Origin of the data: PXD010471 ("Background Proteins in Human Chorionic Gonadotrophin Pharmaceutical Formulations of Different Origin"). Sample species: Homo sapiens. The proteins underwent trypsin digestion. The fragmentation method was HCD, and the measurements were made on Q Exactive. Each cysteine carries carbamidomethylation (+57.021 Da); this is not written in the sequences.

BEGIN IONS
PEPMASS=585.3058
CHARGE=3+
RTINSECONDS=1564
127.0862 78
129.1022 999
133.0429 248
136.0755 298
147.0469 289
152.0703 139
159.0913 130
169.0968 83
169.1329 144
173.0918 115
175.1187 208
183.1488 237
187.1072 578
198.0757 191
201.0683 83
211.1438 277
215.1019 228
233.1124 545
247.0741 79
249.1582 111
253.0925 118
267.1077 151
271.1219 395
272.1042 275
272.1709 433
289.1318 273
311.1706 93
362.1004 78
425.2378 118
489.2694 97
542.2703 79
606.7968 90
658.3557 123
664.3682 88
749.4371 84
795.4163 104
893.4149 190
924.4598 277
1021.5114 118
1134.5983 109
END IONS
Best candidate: CKPVNTFVHEPLVDV
Confidence: 0.75
Peak annotations: a1 133.04; y2-H2O 215.10; y2 233.11; b2-H2O 271.12; b2-NH3 272.10; b2 289.13; internal PVN 311.17; internal PLVD 425.24; b9^2+ 542.27; b10^2+ 606.80; internal PVNTFV 658.36